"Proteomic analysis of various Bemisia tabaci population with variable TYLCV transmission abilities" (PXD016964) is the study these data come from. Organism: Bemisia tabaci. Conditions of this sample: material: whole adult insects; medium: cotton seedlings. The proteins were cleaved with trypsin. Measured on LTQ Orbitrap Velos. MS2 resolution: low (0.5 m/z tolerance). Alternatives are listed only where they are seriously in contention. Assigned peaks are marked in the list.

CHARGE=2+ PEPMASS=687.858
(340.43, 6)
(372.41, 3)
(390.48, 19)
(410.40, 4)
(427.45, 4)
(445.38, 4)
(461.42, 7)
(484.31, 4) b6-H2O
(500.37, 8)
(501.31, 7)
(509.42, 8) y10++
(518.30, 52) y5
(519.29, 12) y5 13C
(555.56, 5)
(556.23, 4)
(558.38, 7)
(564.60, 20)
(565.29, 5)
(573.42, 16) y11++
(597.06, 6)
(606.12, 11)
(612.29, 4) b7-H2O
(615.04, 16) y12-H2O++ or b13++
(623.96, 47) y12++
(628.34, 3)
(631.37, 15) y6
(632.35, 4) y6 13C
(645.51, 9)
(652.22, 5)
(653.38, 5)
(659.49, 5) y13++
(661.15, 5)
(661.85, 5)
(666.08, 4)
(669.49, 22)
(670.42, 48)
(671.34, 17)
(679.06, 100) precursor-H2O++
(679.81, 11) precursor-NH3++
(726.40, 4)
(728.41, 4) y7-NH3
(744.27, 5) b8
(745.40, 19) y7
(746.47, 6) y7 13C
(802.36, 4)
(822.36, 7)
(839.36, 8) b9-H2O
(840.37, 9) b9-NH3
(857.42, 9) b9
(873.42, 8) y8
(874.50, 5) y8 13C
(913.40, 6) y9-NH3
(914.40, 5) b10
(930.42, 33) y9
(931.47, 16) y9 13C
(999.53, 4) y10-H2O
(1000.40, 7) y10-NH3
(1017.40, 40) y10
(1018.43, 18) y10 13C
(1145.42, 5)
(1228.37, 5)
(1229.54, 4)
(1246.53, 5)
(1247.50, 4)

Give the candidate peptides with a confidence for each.
GATQSGQNIGASRK [99%]

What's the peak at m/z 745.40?
Peak at m/z 745.40, assigned y7: the last 7 residues (NIGASRK), charge 1+.

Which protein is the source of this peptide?
Transgelin (BEMITA_LOCUS6531, A0A9P0A9B9), residues 166 to 179.